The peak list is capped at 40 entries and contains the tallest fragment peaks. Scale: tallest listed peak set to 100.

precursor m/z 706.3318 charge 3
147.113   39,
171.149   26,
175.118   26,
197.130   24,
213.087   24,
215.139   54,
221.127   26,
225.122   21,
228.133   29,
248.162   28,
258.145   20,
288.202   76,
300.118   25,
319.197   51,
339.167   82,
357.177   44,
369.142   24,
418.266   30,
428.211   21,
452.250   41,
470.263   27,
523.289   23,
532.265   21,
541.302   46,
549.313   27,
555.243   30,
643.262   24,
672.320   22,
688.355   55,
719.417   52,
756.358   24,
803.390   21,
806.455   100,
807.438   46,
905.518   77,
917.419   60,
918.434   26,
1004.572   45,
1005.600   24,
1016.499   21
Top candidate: DQQEAALVDMVNDGVEDLR, probability 0.99
Mass error: -0.3 ppm | Matched intensity: 24% | Backbone bonds with an ion: 9 of 18 | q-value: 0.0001 | Protein: Glutathione S-transferase P (GSTP1, P09211) | Organism: Homo sapiens | Measured neutral mass: 2115.974 Da | Order not shown by the fragments: D1-A6, V8-M10, G14-V15, E16-D17
Assignments: 175.118: y1, 288.202: y2, 532.265: y4, 643.262: b6, 672.320: y12-H2O²⁺, 688.355: y6, 756.358: b7, 803.390: y7, 917.419: y8, 1016.499: y9
Likely also present: EINLAPDSSSVVVSGLMVATK/3 at m/z 706.38, with 147.113: y1, 248.162: y2, 319.197: y3, 357.177: b3, 418.266: y4, 1004.572: y10

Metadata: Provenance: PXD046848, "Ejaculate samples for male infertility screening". The material is from Homo sapiens. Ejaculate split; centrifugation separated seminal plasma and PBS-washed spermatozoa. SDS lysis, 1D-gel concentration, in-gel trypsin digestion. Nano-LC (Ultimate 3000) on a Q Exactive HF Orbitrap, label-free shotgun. The sample: material: seminal plasma; clinical group: healthy normozoospermic fertile. Enzyme: trypsin. Instrument used: Q Exactive HF.